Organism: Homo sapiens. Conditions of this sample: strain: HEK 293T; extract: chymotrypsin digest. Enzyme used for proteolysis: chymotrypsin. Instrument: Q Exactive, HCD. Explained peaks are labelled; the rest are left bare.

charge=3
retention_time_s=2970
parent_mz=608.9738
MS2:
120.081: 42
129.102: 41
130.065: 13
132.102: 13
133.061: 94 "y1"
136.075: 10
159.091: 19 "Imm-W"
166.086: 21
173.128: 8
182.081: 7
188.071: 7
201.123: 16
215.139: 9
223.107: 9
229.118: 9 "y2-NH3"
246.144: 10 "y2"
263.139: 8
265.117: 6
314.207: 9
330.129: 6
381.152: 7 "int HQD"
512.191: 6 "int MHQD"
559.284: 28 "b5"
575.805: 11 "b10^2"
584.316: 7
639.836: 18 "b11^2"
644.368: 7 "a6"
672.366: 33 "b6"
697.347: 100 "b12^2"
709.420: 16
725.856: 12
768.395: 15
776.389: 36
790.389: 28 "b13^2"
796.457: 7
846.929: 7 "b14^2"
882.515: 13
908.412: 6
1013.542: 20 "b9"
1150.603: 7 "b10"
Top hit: RSVSELPIMHQDWLN
Probability: 0.99
Lower-ranked matches: none in contention
Modified residues: none
Theoretical neutral mass: 1823.8989 Da
Mass error: +0.4 ppm
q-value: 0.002